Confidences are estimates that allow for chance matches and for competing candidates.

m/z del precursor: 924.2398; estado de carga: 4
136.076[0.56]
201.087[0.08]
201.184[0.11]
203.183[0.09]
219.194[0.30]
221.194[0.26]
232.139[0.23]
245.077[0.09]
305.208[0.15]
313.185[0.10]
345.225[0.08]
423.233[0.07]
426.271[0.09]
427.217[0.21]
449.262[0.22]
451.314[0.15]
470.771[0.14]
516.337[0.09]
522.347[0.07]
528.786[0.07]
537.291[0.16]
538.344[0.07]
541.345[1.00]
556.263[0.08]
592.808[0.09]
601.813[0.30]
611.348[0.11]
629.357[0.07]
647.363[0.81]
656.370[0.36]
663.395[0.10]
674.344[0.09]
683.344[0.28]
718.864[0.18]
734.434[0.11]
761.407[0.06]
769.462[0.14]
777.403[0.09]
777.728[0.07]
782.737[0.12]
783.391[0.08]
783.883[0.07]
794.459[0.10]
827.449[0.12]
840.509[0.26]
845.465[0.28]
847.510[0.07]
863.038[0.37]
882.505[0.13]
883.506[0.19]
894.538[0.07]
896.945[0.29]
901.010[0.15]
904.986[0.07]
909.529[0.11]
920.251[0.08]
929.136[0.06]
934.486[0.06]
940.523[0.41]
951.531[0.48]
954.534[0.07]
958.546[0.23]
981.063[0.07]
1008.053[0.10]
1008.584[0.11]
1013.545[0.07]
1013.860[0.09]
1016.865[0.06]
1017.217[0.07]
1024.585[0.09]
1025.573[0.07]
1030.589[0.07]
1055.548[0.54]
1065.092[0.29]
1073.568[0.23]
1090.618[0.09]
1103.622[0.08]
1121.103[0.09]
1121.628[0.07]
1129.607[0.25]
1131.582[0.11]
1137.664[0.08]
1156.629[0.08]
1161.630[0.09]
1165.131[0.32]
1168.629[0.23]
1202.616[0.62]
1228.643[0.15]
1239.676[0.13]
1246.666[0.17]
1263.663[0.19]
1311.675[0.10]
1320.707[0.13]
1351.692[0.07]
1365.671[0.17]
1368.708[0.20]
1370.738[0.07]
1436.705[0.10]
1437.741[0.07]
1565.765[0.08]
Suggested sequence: (itraq8)-GSPTPTLDEYAENITK(itraq8)EAIDGNLDPVIGR (99%)
Mods: an iTRAQ 8-plex tag on the N-terminus and an iTRAQ 8-plex tag on K16 | Chemical formula: C147[13C]14H261N41[15N]2O55 | Explained intensity: 59% | Cleavages seen: 22 of 28 | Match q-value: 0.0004
Fragment matches:
541.345 y5
647.363 b4
1202.616 b9
136.076 imm. Y
1055.548 y10
951.531 y15++
940.523 y9
656.370 y6
1165.131 y19++
1065.092 y17++
845.465 b6
1129.607 y18++
1168.629 y11
232.139 y2
958.546 b7
1073.568 b8
449.262 b2
427.217 internal-PTLD
1368.708 y13
883.506 y8
1263.663 b18++
1365.671 b10
1246.666 y20++
901.010 y14++
470.771 y9++
769.462 y7
1239.676 y12
827.449 b6-H2O
734.434 internal-TK(itraq8)EA
1311.675 b19-NH3++
663.395 internal-TK(itraq8)E
1436.705 b11
245.077 internal-DE
1121.103 y18-NH3++
556.263 internal-PTLDE
1156.629 y19-NH3++
345.225 y3
201.087 internal-AE
1565.765 b12
629.357 b4-H2O
1351.692 y13-NH3

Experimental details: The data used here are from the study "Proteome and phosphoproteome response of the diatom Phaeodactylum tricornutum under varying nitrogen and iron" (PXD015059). Taxon: Phaeodactylum tricornutum. The diatom Phaeodactylum tricornutum was grown under varying iron levels over a diel cycle, or under short-term nitrogen changes with different nitrogen sources. The proteome and phosphoproteome were profiled with iTRAQ labelling to find phosphorylation changes tied to nutrient status. Recorded for this sample: material: cells. The digestion used trypsin. For these measurements the instrument was LTQ Orbitrap Velos.